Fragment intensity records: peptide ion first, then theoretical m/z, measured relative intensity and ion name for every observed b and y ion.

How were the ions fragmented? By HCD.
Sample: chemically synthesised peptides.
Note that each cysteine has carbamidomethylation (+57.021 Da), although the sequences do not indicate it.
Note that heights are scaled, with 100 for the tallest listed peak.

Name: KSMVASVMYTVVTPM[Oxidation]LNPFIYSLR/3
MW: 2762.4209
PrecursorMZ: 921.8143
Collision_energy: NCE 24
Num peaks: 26
175.119 4 y1
375.235 7 y3
446.243 4 b4
448.255 4 y7^2
517.280 4 b5
538.298 12 y4
549.770 7 b10^2
599.304 12 b11^2
604.312 12 b6
648.838 9 b12^2
683.863 100 y11^2
699.362 19 b13^2
703.381 9 b7
734.387 23 y12^2
834.421 9 b8
895.504 28 y7
983.496 4 b18^2
997.485 6 b9
1009.547 19 y8
1098.532 13 b10
1122.631 8 y9
1197.601 22 b11
1296.669 18 b12
1366.719 59 y11
1397.717 27 b13
1467.766 15 y12

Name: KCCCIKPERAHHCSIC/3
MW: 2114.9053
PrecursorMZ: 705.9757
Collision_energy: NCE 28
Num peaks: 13
179.048 100 y1
289.133 8 b2
292.133 16 y2
616.788 21 b9^2
633.777 13 y10^2
676.254 24 y5
720.836 48 b11^2
754.366 15 y12^2
789.366 33 b12^2
869.381 20 b13^2
914.397 35 y14^2
969.439 33 b15^2
994.412 61 y15^2

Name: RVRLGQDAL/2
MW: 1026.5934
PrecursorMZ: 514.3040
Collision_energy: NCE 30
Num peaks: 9
132.102 3 y1
203.139 2 y2
291.695 1 b5^2
355.725 2 b6^2
412.278 1 b3
413.238 100 b7^2
448.757 6 b8^2
616.330 1 y6
871.500 3 y8

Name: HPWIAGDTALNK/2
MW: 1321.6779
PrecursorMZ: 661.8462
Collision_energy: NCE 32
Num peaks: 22
147.113 24 y1
235.119 100 b2
261.156 49 y2
374.240 14 y3
421.198 7 b3
445.277 6 y4
534.282 3 b4
546.325 19 y5
593.317 20 y11^2
605.319 2 b5
661.352 31 y6
662.341 31 b6
718.373 15 y7
777.368 5 b7
789.410 33 y8
878.416 8 b8
902.494 34 y9
949.453 22 b9
1062.537 9 b10
1088.573 29 y10
1176.580 4 b11
1185.626 16 y11

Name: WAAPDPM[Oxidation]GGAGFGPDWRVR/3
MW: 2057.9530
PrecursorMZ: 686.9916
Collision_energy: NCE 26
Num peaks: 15
175.119 2 y1
258.124 41 b2
308.688 5 y4^2
329.161 29 b3
443.238 1 y7^2
541.241 2 b5
609.312 1 y11^2
616.368 6 y4
637.823 5 y12^2
711.341 1 y13^2
759.867 86 y14^2
817.381 7 y15^2
865.907 100 y16^2
901.426 48 y17^2
936.944 28 y18^2